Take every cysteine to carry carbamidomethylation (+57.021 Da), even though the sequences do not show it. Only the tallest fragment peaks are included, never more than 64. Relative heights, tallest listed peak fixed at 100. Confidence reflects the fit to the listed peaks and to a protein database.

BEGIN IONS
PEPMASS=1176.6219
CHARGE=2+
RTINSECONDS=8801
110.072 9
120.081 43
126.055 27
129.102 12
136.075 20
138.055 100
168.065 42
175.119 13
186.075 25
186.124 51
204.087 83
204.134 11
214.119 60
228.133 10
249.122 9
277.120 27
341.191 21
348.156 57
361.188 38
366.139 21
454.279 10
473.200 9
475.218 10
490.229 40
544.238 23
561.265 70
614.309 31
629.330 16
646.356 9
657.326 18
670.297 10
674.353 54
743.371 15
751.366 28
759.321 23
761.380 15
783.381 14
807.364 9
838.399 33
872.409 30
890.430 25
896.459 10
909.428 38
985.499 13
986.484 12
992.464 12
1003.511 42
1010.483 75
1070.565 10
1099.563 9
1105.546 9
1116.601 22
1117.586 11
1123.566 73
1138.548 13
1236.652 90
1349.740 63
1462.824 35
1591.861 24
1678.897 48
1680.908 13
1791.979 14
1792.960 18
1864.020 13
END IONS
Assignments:
110.072: Imm-H
120.081: Imm-F
129.102: y1-H2O
186.124: a2
204.134: y2
214.119: b2
249.122: int(FE-CO)
277.120: int(FE)
341.191: y3
348.156: int(FEA)
361.188: b3
454.279: y4
473.200: b4-NH3
490.229: b4
544.238: b5-NH3
561.265: b5
614.309: y5
646.356: a6
657.326: b6-NH3
674.353: b6
743.371: b7-H2O
751.366: y6
761.380: b7
838.399: y7
872.409: b8-H2O
890.430: b8
909.428: y8
985.499: b9-H2O
986.484: b9-NH3
992.464: y9-H2O
1003.511: b9
1010.483: y9
1099.563: b10-NH3
1105.546: y10-H2O
1116.601: b10
1123.566: y10
1236.652: y11
1349.740: y12
1462.824: y13
1591.861: y14
1678.897: y15
1791.979: y16
Interpretation: NVFEALSELIILTASHCLHGK
Probability correct: 99%
Precursor mass error: -0.6 ppm
Share of listed intensity explained: 72%
Bonds covered: 18 of 20
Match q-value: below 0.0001
Organism: Mus musculus
Observed mass: 2351.229 Da
Order not shown by the fragments: N1-V2, G20-K21

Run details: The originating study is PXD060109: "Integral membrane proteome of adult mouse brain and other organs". Sample from Mus musculus. Conditions of this sample: genotype: wild type; material: kidney; extract: integral membrane fraction (carbonate-extracted); time: adult. Protease for the digest: trypsin.